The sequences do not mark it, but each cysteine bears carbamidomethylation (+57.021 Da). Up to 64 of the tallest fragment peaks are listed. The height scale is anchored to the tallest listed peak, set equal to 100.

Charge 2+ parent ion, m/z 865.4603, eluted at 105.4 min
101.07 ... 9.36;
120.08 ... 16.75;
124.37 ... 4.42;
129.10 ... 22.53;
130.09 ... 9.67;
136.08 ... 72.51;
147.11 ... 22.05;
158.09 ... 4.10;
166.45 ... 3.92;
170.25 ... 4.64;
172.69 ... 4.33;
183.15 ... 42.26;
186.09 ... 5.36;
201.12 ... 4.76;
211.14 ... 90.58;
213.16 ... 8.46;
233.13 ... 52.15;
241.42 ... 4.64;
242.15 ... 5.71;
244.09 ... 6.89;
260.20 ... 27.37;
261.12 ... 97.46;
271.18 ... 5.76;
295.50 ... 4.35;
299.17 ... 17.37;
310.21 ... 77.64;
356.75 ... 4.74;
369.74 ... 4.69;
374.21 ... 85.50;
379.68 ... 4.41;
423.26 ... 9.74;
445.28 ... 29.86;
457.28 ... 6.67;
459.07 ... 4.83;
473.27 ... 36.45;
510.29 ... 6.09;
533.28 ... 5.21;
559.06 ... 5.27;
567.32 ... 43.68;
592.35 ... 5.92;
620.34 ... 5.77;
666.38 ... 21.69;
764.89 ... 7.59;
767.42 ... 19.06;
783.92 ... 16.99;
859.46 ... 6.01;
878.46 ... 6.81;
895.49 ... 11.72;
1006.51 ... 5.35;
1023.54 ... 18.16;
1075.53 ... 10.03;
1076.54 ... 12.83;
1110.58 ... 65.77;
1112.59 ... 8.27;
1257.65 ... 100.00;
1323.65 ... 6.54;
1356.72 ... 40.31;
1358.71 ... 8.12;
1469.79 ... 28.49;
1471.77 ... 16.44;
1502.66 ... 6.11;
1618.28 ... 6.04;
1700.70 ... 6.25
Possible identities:
#1 YPLVFSQQTVGSYLK (99%)
Modifications: none
Calculated monoisotopic mass: 1728.9087 Da
Mass error: -1.5 ppm
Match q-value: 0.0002
From protein: Small subunit processome component 20 homolog (Utp20, Q5XG71)
Location: 467-481
Protein's organism: Mus musculus
Stretches of unproven order: none
Assignments: Imm-Q 101.07; Imm-F 120.08; y1-H2O 129.10; y1-NH3 130.09; Imm-Y 136.08; y1 147.11; PL-CO internal 183.15; TV internal 201.12; PL internal 211.14; LV internal 213.16; a2 233.13; y2 260.20; b2 261.12; PLV internal 310.21; b3 374.21; y3 423.26; a4 445.28; PLVF internal 457.28; b4 473.27; y4 510.29; y5 567.32; a5 592.35; b5 620.34; y6 666.38; y7 767.42; y14++ 783.92; y8-NH3 878.46; y8 895.49; y9-NH3 1006.51; y9 1023.54; y10 1110.58; y11 1257.65; y12 1356.72; y13 1469.79

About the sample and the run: Sample from Mus musculus. Endogenous KAT6B was tagged at its N-terminus with FLAG-HA by CRISPR editing in mouse E14 embryonic stem cells, and KAT6B with its associated proteins was purified from nuclear extract by anti-FLAG affinity purification to identify interaction partners. Three replicate purifications were analysed. The sample: strain: E14 embryonic stem cells; material: nuclear extract; genotype: endogenous N-terminal FLAG-HA-tagged Kat6b; treatment: FLAG affinity purification, bait KAT6B; extract: anti-FLAG pull-down eluate, in-gel trypsin digest. The protease used was trypsin. Instrument and fragmentation method: Orbitrap Fusion Lumos, HCD.